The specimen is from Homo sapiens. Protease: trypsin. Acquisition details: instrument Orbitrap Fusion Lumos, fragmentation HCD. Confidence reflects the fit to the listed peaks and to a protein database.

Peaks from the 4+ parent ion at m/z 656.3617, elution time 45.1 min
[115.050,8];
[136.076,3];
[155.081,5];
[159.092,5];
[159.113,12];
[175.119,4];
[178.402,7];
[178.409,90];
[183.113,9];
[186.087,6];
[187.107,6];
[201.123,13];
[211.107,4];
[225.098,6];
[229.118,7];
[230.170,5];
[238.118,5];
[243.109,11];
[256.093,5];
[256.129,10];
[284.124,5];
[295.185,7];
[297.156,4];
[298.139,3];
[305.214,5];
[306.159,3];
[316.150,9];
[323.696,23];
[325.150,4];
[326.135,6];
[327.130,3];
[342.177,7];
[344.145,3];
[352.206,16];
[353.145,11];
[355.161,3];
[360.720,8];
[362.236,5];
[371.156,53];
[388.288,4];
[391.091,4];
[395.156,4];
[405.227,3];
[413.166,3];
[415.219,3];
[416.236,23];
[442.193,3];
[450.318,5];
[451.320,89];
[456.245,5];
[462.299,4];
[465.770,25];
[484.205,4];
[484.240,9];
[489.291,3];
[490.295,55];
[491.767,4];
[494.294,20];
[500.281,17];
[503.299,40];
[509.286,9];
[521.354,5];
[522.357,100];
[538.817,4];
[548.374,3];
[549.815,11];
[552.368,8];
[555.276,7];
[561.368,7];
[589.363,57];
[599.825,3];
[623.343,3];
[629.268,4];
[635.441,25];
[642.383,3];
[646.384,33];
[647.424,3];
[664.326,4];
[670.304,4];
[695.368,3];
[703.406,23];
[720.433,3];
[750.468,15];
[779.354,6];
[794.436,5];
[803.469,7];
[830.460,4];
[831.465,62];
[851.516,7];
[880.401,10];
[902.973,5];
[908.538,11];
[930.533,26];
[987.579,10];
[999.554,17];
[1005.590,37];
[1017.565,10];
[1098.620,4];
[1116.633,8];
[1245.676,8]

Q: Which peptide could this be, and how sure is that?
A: (+304.21)-GQVGGQVSVEVDSAPGTDLAK(+304.21), 99%

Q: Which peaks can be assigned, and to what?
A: 115.05 (int. GG), 155.08 (int. PG), 159.11 (int. VS-CO), 186.09 (int. GQ), 187.11 (int. VS), 201.12 (int. VE-CO), 211.11 (int. VE-H2O), 229.12 (int. VE), 238.12 (int. SAP-H2O), 243.11 (int. GGQ), 256.13 (int. SAP), 298.14 (int. SVE-H2O), 305.21 (cleaved tag), 316.15 (int. SVE), 326.14 (int. EVD-H2O), 342.18 (int. QVGG), 344.15 (int. EVD), 362.24 (b1+), 371.16 (int. DSAP), 415.22 (int. VSVE), 451.32 (y1+), 462.30 (a2+), 484.24 (int. PGTDL), 490.30 (b2+), 494.29 (y7-H2O++), 503.30 (y7++), 522.36 (y2+), 538.82 (y8++), 555.28 (int. PGTDLA), 561.37 (a3+), 589.36 (b3+), 635.44 (y3+), 646.38 (b4+), 703.41 (b5+), 750.47 (y4+), 794.44 (y13-H2O++), 803.47 (a6+), 831.47 (b6+), 851.52 (y5+), 908.54 (y6+), 930.53 (b7+), 987.58 (y7-H2O+), 999.55 (b8-H2O+), 1005.59 (y7+), 1017.57 (b8+), 1098.62 (b9-H2O+), 1116.63 (b9+), 1245.68 (b10+)

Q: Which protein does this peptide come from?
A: Keratin, type I cytoskeletal 19 (KRT19, P08727), residues 227 to 247.

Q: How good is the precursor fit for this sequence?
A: The error is +0.7 ppm relative to the theoretical m/z of 656.3612.